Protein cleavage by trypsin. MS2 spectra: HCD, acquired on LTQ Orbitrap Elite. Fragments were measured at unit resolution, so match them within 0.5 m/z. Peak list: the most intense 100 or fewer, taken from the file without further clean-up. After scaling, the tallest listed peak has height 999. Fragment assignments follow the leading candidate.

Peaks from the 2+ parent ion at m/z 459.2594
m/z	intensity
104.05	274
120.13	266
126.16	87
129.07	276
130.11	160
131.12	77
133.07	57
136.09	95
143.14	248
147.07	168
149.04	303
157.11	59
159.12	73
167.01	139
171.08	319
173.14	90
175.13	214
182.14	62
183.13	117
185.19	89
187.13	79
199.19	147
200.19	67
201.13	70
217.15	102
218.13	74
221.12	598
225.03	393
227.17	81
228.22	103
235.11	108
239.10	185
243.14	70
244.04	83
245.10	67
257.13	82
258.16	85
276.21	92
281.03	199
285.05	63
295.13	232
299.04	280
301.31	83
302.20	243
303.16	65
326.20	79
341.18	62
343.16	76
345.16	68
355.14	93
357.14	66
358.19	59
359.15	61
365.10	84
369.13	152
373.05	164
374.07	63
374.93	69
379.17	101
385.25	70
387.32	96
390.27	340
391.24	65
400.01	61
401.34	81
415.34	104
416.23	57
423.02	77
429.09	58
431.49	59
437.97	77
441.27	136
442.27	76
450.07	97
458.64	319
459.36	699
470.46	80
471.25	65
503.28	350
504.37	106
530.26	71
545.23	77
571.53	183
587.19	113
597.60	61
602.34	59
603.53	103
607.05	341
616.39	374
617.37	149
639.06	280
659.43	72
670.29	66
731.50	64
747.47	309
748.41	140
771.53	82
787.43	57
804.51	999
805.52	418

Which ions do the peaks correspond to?
104.05 -> imm(M); 143.14 -> a2; 147.07 -> y1; 171.08 -> b2; 258.16 -> y2-H2O; 276.21 -> y2; 302.20 -> b3; 387.32 -> a4; 390.27 -> y3; 391.24 -> y3 isotope; 415.34 -> b4; 503.28 -> y4; 504.37 -> y4 isotope; 616.39 -> y5; 617.37 -> y5 isotope; 747.47 -> y6; 748.41 -> y6 isotope; 771.53 -> b7; 787.43 -> y7-NH3; 804.51 -> y7; 805.52 -> y7 isotope

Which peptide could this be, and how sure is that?
IGMLINEK
Chance of being right: 99%